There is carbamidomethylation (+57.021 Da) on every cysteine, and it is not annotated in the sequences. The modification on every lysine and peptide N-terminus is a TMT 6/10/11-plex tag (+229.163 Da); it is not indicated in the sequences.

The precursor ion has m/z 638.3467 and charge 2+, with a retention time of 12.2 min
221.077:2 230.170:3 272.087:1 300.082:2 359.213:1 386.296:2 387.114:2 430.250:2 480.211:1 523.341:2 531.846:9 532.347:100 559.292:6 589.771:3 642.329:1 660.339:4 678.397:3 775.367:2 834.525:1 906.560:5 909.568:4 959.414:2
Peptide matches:
- EESLGEARR (60%)
- EAETQAEIR (10%)
More than one sequence is compatible with the scan.
Annotated peaks for the first candidate: cleaved tag = 230.170; b1 = 359.213

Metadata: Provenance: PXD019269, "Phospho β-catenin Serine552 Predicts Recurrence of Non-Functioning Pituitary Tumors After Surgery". This one is from Homo sapiens. Experimental condition: material: pituitary tumour tissue; clinical group: non-functioning pituitary tumour; extract: TiO2 phosphopeptide enrichment; tmt channels: non-invasive/non-recurrent (126), invasive (127, 129), recurrent (130); fraction: bRPLC fraction 2. Protease used: trypsin. Recorded with HCD fragmentation (instrument: LTQ Orbitrap).